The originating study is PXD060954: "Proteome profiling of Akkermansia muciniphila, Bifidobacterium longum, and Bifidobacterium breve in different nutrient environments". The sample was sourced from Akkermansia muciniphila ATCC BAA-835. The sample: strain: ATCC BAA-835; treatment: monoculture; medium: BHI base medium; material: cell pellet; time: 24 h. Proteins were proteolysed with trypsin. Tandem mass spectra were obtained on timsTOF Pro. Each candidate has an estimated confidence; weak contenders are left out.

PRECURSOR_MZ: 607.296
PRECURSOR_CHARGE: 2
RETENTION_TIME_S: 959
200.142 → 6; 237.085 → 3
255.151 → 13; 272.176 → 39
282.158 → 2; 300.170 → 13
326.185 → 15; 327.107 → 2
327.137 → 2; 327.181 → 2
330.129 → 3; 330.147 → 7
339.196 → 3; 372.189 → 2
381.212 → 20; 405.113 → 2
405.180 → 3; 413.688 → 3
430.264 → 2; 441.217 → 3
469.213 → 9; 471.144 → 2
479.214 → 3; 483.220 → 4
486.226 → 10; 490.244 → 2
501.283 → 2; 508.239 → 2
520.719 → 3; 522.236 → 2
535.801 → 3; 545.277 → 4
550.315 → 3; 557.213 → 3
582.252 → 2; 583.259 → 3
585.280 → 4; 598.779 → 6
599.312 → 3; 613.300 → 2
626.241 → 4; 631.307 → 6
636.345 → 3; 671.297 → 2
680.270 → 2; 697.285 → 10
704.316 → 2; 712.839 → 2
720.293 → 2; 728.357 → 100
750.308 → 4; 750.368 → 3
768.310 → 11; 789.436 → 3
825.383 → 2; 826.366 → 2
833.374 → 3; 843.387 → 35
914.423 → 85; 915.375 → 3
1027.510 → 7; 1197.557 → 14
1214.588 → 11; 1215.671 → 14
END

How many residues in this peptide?
Residue count: 10.

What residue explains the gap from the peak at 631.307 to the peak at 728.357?
The spacing comes out at 97.050. That corresponds to proline (P), residue mass 97.053.

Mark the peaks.
| m/z | ion |
|---|---|
| 381.212 | y(3) +YAK |
| 631.307 | y(5) +SY |
| 728.357 | y(6) +P |
| 843.387 | y(7) +D |
| 914.423 | y(8) +A |
| 1027.510 | y(9) +I |
| 300.170 | b(2) +WI |
| 486.226 | b(4) +AD |
| 833.374 | b(7) +PSY |
| 613.300 | y(5)-H2O |
| 825.383 | y(7)-H2O |
| 826.366 | y(7)-NH3 |
| 413.688 | y(7)-NH3^2+ |
| 282.158 | b(2)-H2O |
| 272.176 | a(2) |
| 598.779 | precursor-NH3^2+ |
| 582.252 | int PSYYA |

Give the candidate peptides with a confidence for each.
WIADPSYYAK
Conf.: confident